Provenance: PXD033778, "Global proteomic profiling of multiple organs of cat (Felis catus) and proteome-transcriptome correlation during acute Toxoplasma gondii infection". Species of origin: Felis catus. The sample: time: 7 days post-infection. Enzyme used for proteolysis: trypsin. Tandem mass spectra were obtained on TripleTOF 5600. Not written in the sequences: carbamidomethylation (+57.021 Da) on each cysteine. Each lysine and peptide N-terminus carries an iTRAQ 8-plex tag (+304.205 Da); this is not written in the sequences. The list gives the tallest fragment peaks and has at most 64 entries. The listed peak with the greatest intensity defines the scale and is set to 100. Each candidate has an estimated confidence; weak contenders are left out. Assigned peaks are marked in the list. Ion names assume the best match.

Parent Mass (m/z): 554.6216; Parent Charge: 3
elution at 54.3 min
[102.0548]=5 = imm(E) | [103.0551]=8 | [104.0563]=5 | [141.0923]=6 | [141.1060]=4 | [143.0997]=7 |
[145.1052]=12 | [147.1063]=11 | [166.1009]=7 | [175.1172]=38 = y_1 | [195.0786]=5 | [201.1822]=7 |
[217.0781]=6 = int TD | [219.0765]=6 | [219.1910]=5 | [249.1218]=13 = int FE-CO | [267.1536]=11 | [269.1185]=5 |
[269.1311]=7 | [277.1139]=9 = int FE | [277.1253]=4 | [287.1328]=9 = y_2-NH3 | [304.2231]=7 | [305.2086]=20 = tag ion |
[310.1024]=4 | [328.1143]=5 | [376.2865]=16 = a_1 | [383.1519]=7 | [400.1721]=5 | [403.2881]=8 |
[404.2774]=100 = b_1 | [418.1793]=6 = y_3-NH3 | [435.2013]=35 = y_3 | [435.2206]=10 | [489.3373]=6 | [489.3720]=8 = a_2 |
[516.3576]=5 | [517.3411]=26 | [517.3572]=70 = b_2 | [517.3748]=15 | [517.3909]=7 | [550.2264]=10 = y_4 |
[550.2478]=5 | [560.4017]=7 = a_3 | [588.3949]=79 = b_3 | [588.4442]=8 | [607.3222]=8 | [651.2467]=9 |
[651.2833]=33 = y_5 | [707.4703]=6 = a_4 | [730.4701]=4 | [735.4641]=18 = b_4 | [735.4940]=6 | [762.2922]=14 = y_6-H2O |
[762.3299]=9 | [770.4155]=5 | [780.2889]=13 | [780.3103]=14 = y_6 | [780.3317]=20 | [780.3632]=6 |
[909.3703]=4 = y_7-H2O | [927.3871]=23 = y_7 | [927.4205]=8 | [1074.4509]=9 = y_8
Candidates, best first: {"VLAFFETDMER": 0.99}
Mods: only the fixed ones
Elemental formula: C68[13C]7H116N17[15N]O22S
Calculated monoisotopic mass: 1660.8437 Da
Mass error: -0.5 ppm
Explained intensity: 63%
Backbone bonds with an ion: 9 of 10
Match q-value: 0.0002
From protein: KIF-binding protein (KIFBP, A0ABI7Y592)
Taxon: Felis catus